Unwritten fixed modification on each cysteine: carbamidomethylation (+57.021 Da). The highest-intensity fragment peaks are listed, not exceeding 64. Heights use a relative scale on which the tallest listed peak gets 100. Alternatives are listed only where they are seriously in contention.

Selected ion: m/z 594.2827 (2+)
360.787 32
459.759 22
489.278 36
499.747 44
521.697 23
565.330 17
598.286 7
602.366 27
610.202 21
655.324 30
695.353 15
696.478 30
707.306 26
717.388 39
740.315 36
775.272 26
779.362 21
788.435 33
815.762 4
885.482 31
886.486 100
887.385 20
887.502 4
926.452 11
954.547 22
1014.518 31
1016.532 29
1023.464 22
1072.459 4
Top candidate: [Acetyl]-MEPADLSNLR
Posterior probability: 90%
Not ruled out: none
Mods: acetylation on the N-terminus | Precursor error: -12.1 ppm | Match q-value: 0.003 | Residues whose order the peaks leave open: S7-R10
Peak assignments: 489.278 y4 | 598.286 internal-PADLSN | 602.366 y5 | 717.388 y6 | 788.435 y7 | 885.482 y8 | 1014.518 y9

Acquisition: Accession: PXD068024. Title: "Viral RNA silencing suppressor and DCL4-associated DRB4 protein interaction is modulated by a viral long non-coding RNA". The sample material stems from Nicotiana benthamiana. Conditions of this sample: material: leaf; treatment: TurboID-EYFP-p14 (bait); extract: streptavidin enrichment of biotinylated proteins; dose: 200 µM biotin; time: 40 h post-infiltration plus 6 h biotin; method: timsTOF Pro 2, DDA. Proteolysis was carried out with trypsin.